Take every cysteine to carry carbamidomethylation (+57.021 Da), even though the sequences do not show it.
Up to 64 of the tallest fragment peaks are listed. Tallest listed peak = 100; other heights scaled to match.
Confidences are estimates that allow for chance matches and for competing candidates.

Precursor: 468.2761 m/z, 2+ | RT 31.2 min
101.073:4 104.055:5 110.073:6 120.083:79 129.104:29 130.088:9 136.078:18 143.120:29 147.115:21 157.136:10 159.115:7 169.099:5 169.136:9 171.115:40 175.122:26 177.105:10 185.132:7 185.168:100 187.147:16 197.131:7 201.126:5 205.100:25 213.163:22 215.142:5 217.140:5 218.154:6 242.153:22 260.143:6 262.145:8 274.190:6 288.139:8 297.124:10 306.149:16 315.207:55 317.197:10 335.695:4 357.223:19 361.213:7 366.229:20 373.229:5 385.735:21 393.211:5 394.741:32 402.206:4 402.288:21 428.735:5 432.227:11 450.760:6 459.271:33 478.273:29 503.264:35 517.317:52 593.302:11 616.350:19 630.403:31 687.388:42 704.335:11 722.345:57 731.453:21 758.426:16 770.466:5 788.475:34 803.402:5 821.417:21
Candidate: FGTIDKVR, probability 0.99
Mods: none
Molecular formula: C42H70N12O12
Bonds covered: 7 of 7
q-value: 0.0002
Ions assigned: [(175.122, "y1"), (274.190, "y2"), (402.288, "y3"), (517.317, "y4"), (630.403, "y5"), (731.453, "y6"), (366.229, "y6^2+"), (788.475, "y7"), (394.741, "y7^2+"), (205.100, "b2"), (306.149, "b3"), (357.223, "y6-18^2+"), (770.466, "y7-18"), (385.735, "y7-18^2+"), (288.139, "b3-18"), (177.105, "a2"), (459.271, "precursor-18^2+"), (120.083, "immonium F")]
Further peaks fit a co-eluting peptide: LVEDYPAK/2 at m/z 467.75, with y1 147.115, b2 213.163, y2 218.154, y3 315.207, y4 478.273, y5 593.302, y6 722.345, y7 821.417

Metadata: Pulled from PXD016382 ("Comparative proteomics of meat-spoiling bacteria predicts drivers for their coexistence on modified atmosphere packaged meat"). Experimental condition: material: bacterial cells; medium: meat simulation medium; time: exponential growth phase. Enzyme used for proteolysis: trypsin. Fragmentation: HCD; instrument: Q Exactive HF-X.